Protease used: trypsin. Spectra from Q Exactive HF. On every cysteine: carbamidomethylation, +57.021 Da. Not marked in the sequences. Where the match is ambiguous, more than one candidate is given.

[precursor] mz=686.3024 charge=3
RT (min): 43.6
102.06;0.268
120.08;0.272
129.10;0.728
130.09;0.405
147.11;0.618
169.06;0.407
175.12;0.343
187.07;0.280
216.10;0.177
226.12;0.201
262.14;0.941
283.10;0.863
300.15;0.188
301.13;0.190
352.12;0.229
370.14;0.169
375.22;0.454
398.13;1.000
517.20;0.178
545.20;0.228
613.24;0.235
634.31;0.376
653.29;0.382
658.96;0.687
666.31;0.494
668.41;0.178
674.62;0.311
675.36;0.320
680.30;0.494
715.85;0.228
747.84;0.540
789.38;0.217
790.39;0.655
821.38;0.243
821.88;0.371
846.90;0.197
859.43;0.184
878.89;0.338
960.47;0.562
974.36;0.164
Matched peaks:
  102.06 a1
  120.08 F immonium
  129.10 y1-18
  130.09 y1-17
  147.11 y1
  169.06 b2-18
  187.07 b2
  262.14 y2
  283.10 b3-18
  301.13 int YH
  375.22 y3
  398.13 b4-18
  545.20 b5-18
  634.31 y11-64^2+
  666.31 y11^2+
  675.36 y6
  680.30 parent-18^3+
  715.85 y12-64^2+
  747.84 y12^2+
  789.38 y13-64^2+
  790.39 y7
  821.38 y13^2+
  821.88 y13^2+ isotope
  846.90 y14-64^2+
  878.89 y14^2+
  974.36 b8-18
Best match: EGNDFYHEM[Oxidation]KDSNVLDK (99%)
Mods: oxidation on M9; Formula: C87H129N23O33S; Error: +0.5 ppm; Share of listed intensity explained: 74%; Cleavages seen: 10 of 16; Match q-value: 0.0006; Observed mass: 2055.885 Da; Stretches of unproven order: E1-G2, H7-K10, S12-V14